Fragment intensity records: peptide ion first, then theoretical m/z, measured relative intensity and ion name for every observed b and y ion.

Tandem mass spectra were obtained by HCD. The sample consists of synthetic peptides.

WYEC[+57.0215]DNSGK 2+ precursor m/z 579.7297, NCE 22
mz 147.113, intensity 2, ann y1
mz 204.134, intensity 5, ann y2
mz 291.166, intensity 5, ann y3
mz 350.150, intensity 28, ann b2
mz 405.209, intensity 7, ann y4
mz 479.193, intensity 8, ann b3
mz 486.690, intensity 3, ann y8++
mz 520.236, intensity 7, ann y5
mz 680.267, intensity 28, ann y6
mz 754.250, intensity 2, ann b5
mz 809.309, intensity 100, ann y7
mz 972.373, intensity 38, ann y8

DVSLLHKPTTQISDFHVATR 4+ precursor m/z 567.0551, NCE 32
mz 175.119, intensity 16, ann y1
mz 215.103, intensity 49, ann b2
mz 276.167, intensity 12, ann y2
mz 292.169, intensity 37, ann y5++
mz 302.135, intensity 28, ann b3
mz 347.204, intensity 49, ann y3
mz 365.703, intensity 79, ann y6++
mz 415.219, intensity 12, ann b4
mz 423.217, intensity 12, ann y7++
mz 446.272, intensity 86, ann y4
mz 466.733, intensity 21, ann y8++
mz 491.588, intensity 9, ann y13+++
mz 523.275, intensity 26, ann y9++
mz 534.286, intensity 30, ann y14+++
mz 561.630, intensity 9, ann b15+++
mz 579.973, intensity 47, ann y15+++
mz 583.331, intensity 33, ann y5
mz 587.304, intensity 12, ann y10++
mz 607.316, intensity 12, ann b16+++
mz 610.835, intensity 9, ann b11++
mz 617.667, intensity 30, ann y16+++
mz 637.828, intensity 26, ann y11++
mz 655.362, intensity 9, ann y17+++
mz 665.362, intensity 12, ann b6
mz 684.373, intensity 100, ann y18+++
mz 688.352, intensity 14, ann y12++
mz 730.399, intensity 37, ann y6
mz 736.878, intensity 91, ann y13++
mz 768.407, intensity 19, ann b14++
mz 800.926, intensity 44, ann y14++
mz 845.426, intensity 21, ann y7
mz 869.455, intensity 12, ann y15++
mz 932.458, intensity 60, ann y8
mz 1045.542, intensity 23, ann y9

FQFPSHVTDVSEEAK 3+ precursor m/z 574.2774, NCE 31
mz 147.113, intensity 18, ann y1
mz 218.150, intensity 32, ann y2
mz 276.134, intensity 85, ann b2
mz 347.193, intensity 9, ann y3
mz 372.677, intensity 4, ann b6++
mz 423.203, intensity 6, ann b3
mz 476.235, intensity 4, ann y4
mz 530.248, intensity 2, ann b9++
mz 557.772, intensity 42, ann y10++
mz 563.267, intensity 20, ann y5
mz 601.288, intensity 20, ann y11++
mz 649.815, intensity 73, ann y12++
mz 662.336, intensity 20, ann y6
mz 723.349, intensity 100, ann y13++
mz 744.346, intensity 4, ann b6
mz 777.362, intensity 14, ann y7
mz 787.378, intensity 4, ann y14++
mz 843.415, intensity 1, ann b7
mz 878.410, intensity 68, ann y8
mz 977.479, intensity 36, ann y9
mz 1114.537, intensity 9, ann y10
mz 1201.570, intensity 13, ann y11
mz 1298.622, intensity 6, ann y12

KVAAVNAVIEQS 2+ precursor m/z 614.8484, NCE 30
mz 106.050, intensity 9, ann y1
mz 228.171, intensity 2, ann b2
mz 234.108, intensity 47, ann y2
mz 299.208, intensity 4, ann b3
mz 327.700, intensity 24, ann b7++
mz 363.151, intensity 13, ann y3
mz 370.245, intensity 8, ann b4
mz 377.235, intensity 22, ann b8++
mz 433.777, intensity 9, ann b9++
mz 469.313, intensity 21, ann b5
mz 476.235, intensity 7, ann y4
mz 498.298, intensity 5, ann b10++
mz 575.304, intensity 3, ann y5
mz 583.356, intensity 10, ann b6
mz 654.393, intensity 44, ann b7
mz 753.462, intensity 100, ann b8
mz 866.546, intensity 67, ann b9
mz 995.588, intensity 42, ann b10

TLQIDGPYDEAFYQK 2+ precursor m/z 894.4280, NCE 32
mz 147.113, intensity 33, ann y1
mz 215.139, intensity 88, ann b2
mz 275.171, intensity 36, ann y2
mz 343.198, intensity 100, ann b3
mz 438.235, intensity 59, ann y3
mz 580.767, intensity 17, ann y9++
mz 585.303, intensity 48, ann y4
mz 656.340, intensity 37, ann y5
mz 785.383, intensity 35, ann y6
mz 900.410, intensity 35, ann y7
mz 1003.473, intensity 10, ann b9
mz 1063.473, intensity 8, ann y8
mz 1160.526, intensity 49, ann y9
mz 1217.547, intensity 92, ann y10
mz 1332.574, intensity 90, ann y11
mz 1445.658, intensity 31, ann y12

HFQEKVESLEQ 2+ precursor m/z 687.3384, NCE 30
mz 147.076, intensity 100, ann y1
mz 276.119, intensity 22, ann y2
mz 285.135, intensity 83, ann b2
mz 385.203, intensity 8, ann b6++
mz 389.203, intensity 7, ann y3
mz 413.193, intensity 20, ann b3
mz 449.725, intensity 15, ann b7++
mz 493.241, intensity 20, ann b8++
mz 542.236, intensity 38, ann b4
mz 549.783, intensity 28, ann b9++
mz 614.304, intensity 78, ann b10++
mz 670.331, intensity 32, ann b5
mz 769.399, intensity 23, ann b6
mz 832.441, intensity 7, ann y7
mz 898.442, intensity 41, ann b7
mz 961.484, intensity 16, ann y8
mz 985.474, intensity 17, ann b8
mz 1089.542, intensity 23, ann y9
mz 1098.558, intensity 32, ann b9
mz 1227.600, intensity 35, ann b10
mz 1236.611, intensity 22, ann y10

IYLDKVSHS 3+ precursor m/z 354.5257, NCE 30
mz 106.050, intensity 18, ann y1
mz 243.109, intensity 56, ann y2
mz 277.155, intensity 34, ann b2
mz 279.156, intensity 13, ann y5++
mz 330.141, intensity 70, ann y3
mz 336.669, intensity 21, ann y6++
mz 393.211, intensity 40, ann y7++
mz 429.209, intensity 34, ann y4
mz 474.743, intensity 29, ann y8++
mz 557.304, intensity 37, ann y5
mz 672.331, intensity 100, ann y6
mz 785.415, intensity 29, ann y7

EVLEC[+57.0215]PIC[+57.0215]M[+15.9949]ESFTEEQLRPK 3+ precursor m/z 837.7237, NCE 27
mz 147.113, intensity 2, ann y1
mz 229.118, intensity 25, ann b2
mz 244.166, intensity 4, ann y2
mz 342.202, intensity 7, ann b3
mz 400.267, intensity 3, ann y3
mz 471.245, intensity 7, ann b4
mz 500.775, intensity 1, ann y8++
mz 513.351, intensity 2, ann y4
mz 631.276, intensity 4, ann b5
mz 641.409, intensity 3, ann y5
mz 682.346, intensity 2, ann y11++
mz 755.864, intensity 3, ann y12++
mz 770.452, intensity 3, ann y6
mz 835.879, intensity 14, ann y13++
mz 892.421, intensity 6, ann y14++
mz 899.495, intensity 2, ann y7
mz 940.948, intensity 100, ann y15++
mz 1000.542, intensity 5, ann y8
mz 1020.963, intensity 58, ann y16++
mz 1085.484, intensity 29, ann y17++
mz 1142.026, intensity 21, ann y18++
mz 1147.611, intensity 3, ann y9
mz 1234.643, intensity 3, ann y10
mz 1363.685, intensity 2, ann y11
mz 1510.721, intensity 1, ann y12
mz 1670.751, intensity 2, ann y13